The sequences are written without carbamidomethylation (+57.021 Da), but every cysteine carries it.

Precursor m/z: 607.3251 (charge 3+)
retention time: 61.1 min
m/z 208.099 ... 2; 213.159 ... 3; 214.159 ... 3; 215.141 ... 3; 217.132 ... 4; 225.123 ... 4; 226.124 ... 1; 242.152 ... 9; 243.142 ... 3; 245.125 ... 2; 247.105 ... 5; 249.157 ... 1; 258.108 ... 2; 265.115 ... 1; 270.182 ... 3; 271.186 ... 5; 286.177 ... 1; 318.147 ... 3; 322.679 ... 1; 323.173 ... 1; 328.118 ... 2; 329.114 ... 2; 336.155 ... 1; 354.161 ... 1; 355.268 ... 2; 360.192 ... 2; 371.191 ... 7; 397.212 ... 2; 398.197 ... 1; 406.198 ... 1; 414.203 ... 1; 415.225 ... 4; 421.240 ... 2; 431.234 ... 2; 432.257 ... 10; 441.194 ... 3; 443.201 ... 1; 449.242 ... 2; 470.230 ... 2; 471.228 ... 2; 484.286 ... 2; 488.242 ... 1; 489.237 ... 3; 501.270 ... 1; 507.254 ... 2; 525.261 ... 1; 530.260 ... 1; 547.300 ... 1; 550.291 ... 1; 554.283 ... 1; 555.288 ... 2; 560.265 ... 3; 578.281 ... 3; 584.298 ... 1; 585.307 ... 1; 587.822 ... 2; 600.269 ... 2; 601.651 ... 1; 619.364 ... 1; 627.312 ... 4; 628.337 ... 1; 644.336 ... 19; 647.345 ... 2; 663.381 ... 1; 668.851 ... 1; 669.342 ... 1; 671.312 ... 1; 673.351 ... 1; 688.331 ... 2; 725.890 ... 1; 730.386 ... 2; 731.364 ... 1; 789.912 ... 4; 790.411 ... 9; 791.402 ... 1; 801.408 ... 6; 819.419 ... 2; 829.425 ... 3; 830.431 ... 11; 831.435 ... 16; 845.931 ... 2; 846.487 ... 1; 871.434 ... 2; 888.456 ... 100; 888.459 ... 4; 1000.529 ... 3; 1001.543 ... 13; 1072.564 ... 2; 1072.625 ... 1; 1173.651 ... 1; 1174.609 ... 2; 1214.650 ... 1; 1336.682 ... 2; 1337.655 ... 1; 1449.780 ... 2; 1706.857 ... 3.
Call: LQELYTAIPFPDKER
Estimated confidence: 99%
Mods: none; Elemental formula: C84H130N20O25; Mass error: +1.0 ppm; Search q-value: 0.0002; Protein match: Zgc:162396 (LOC110520216, A0A8C7Q995); Location: 182-196
Assigned peaks: 432.257 [y3], 644.336 [y5], 791.402 [y6], 888.456 [y7], 1001.543 [y8], 501.270 [y8^2+], 1072.564 [y9], 1336.682 [y11], 668.851 [y11^2+], 1449.780 [y12], 789.912 [y13^2+], 1706.857 [y14], 242.152 [b2], 371.191 [b3], 484.286 [b4], 647.345 [b5], 819.419 [b7], 415.225 [y3-NH3], 530.260 [y4-NH3], 627.312 [y5-NH3], 871.434 [y7-NH3], 225.123 [b2-NH3], 354.161 [b3-NH3], 730.386 [b6-H2O], 731.364 [b6-NH3], 801.408 [b7-H2O], 214.159 [a2], 601.651 [precursor-NH3^3+], 258.108 [int(QE)], 286.177 [int(TAI)], 318.147 [int(YTA-H2O)], 336.155 [int(YTA)], 406.198 [int(ELY)], 449.242 [int(LYTA)], 585.307 [int(PFPDK)]

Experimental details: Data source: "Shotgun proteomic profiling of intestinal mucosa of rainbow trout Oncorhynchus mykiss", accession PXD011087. The sample is from Oncorhynchus mykiss. Experimental condition: material: posterior intestinal mucosa; treatment: Yersinia ruckeri biotype 2 (A7959-11) bath exposure; time: 3 days post exposure; extract: FASP tryptic digest. Protein digestion was performed with trypsin. Instrument used: TripleTOF 5600.